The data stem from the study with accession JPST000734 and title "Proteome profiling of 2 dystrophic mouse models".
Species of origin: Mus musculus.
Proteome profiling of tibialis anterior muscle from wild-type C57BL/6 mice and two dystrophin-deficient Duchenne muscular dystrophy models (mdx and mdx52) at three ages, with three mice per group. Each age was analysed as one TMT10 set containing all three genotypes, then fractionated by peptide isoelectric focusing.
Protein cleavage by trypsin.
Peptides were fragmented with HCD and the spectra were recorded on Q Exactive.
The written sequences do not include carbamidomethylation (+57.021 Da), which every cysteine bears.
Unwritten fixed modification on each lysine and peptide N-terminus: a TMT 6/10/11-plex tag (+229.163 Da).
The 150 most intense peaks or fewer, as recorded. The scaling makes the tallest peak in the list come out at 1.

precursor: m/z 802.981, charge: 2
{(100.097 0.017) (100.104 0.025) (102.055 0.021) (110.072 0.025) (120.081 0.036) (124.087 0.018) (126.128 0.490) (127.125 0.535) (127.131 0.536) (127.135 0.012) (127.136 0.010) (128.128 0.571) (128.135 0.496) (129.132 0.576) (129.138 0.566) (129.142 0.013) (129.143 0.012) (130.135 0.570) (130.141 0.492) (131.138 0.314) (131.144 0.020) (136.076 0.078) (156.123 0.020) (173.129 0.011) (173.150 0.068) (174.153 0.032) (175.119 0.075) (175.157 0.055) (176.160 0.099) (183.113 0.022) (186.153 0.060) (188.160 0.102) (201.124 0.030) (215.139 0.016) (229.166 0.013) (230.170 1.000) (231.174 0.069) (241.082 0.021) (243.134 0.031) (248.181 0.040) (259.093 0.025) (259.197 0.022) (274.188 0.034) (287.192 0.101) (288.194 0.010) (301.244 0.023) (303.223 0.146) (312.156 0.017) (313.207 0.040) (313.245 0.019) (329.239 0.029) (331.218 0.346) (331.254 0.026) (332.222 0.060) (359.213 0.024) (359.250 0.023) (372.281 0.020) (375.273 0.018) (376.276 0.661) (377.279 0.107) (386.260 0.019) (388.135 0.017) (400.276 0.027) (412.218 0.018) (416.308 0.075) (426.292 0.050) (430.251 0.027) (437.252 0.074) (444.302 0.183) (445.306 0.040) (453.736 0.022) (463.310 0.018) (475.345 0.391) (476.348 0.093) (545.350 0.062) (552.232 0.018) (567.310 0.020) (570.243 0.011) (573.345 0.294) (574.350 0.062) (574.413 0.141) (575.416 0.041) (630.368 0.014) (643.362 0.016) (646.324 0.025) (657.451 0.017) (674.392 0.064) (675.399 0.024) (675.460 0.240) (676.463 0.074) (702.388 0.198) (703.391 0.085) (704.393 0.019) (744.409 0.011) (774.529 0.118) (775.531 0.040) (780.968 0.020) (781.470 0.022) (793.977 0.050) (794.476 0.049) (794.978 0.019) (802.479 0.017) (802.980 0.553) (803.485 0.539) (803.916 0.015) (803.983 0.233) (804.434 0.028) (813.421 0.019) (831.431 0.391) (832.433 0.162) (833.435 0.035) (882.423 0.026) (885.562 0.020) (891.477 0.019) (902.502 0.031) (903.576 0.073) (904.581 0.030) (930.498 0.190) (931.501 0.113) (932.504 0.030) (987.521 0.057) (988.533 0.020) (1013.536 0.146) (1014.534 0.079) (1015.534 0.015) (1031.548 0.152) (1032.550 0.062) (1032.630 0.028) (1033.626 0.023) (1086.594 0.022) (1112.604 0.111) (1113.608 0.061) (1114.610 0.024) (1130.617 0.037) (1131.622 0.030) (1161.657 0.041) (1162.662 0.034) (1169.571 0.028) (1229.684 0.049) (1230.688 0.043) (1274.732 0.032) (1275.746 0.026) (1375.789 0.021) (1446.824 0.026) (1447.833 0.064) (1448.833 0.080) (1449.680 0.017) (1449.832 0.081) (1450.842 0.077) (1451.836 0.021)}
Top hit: TLEEEVTVVK (99%)
Monoisotopic mass: 1603.9438 Da
Bond coverage: 9 of 9
Precursor neutral mass: 1603.947 Da
Stretches of unproven order: none
Peak assignments:
102.055  Imm-E
126.128  tag reporter
127.125  tag reporter
127.131  tag reporter
127.135  tag reporter
127.136  tag reporter
128.128  tag reporter
128.135  tag reporter
129.132  tag reporter
129.138  tag reporter
129.142  tag reporter
129.143  tag reporter
130.135  tag reporter
130.141  tag reporter
131.138  tag reporter
131.144  tag reporter
173.129  internal-VT-CO
183.113  internal-VT-H2O
201.124  internal-VT
215.139  internal-LE-CO
230.170  cleaved tag
231.174  cleaved tag isotope
241.082  internal-EE-H2O
243.134  internal-LE
259.093  internal-EE
303.223  a1
331.218  b1
332.222  b1 isotope
359.250  y1-NH3
376.276  y1
377.279  y1 isotope
388.135  internal-EEE
416.308  a2
426.292  b2-H2O
444.302  b2
445.306  b2 isotope
475.345  y2
476.348  y2 isotope
545.350  a3
573.345  b3
574.350  b3 isotope
574.413  y3
575.416  y3 isotope
657.451  y4-H2O
674.392  a4
675.399  a4 isotope
675.460  y4
676.463  y4 isotope
702.388  b4
703.391  b4 isotope
704.393  b4 2nd isotope
774.529  y5
775.531  y5 isotope
793.977  parent-H2O++
794.476  parent-H2O++ isotope
794.978  parent-H2O++ 2nd isotope
802.980  parent++
803.485  parent++ isotope
803.983  parent++ 2nd isotope
813.421  b5-H2O
831.431  b5
832.433  b5 isotope
833.435  b5 2nd isotope
885.562  y6-H2O
902.502  a6
903.576  y6
904.581  y6 isotope
930.498  b6
931.501  b6 isotope
932.504  b6 2nd isotope
1013.536  b7-H2O
1014.534  b7-H2O isotope
1015.534  b7-H2O 2nd isotope
1031.548  b7
1032.550  b7 isotope
1112.604  b8-H2O
1113.608  b8-H2O isotope
1114.610  b8-H2O 2nd isotope
1130.617  b8
1131.622  b8 isotope
1161.657  y8
1162.662  y8 isotope
1229.684  b9
1230.688  b9 isotope
1274.732  y9
1275.746  y9 isotope